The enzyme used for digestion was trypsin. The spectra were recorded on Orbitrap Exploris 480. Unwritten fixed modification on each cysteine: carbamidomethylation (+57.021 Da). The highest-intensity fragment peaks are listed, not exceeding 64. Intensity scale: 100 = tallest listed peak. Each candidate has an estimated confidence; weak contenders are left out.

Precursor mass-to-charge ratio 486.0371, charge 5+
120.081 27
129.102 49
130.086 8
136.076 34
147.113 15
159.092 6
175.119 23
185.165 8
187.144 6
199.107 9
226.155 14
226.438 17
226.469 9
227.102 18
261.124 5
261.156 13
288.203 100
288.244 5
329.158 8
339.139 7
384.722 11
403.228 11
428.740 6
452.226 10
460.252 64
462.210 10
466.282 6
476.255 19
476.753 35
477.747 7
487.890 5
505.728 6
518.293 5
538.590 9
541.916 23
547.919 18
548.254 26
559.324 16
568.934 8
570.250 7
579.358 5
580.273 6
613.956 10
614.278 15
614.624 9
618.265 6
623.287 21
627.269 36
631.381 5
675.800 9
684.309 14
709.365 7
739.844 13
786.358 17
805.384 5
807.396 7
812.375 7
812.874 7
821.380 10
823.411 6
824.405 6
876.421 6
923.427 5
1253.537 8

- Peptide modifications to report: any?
  No, none.

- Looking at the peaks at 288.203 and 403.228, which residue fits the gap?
  It works out to 115.025, which fits aspartate (D) (residue mass 115.027).

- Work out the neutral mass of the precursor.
  Take the m/z, subtract 1.00728, multiply what remains by 5, and you get 2425.149 Da.

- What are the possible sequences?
  RGDFFYHSENPKYPEVGDLR (high, 99%)

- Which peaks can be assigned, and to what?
  175.119 y(1), 288.203 y(2), 403.228 y(3), 460.252 y(4), 559.324 y(5), 329.158 b(3), 623.287 b(5), 786.358 b(6), 923.427 b(7), 462.210 b(7)++, 505.728 b(8)++, 570.250 b(9)++, 1253.537 b(10), 627.269 b(10)++, 675.800 b(11)++, 739.844 b(12)++, 821.380 b(13)++, 547.919 b(13)+++, 580.273 b(14)+++, 618.265 b(10)-H2O++, 812.375 b(13)-H2O++, 812.874 b(13)-NH3++, 199.107 int PE-CO, 226.155 int PK, 227.102 int PE, 261.124 int YP, 120.081 immonium F, 136.076 immonium Y, 548.254 b(13)+++ M+1

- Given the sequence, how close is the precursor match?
  The theoretical value, m/z 486.0363, yields a relative error of +1.7 ppm.

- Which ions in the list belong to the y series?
  y1, y2, y3, y4 and y5.

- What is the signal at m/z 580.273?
  m/z: 580.273 | Ion: b(14)+++ | Description: the first 14 residues (RGDFFYHSENPKYP), charge 3+

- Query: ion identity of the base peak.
  Peak m/z 288.203 -> y(2): the last 2 residues (LR), charge 1+.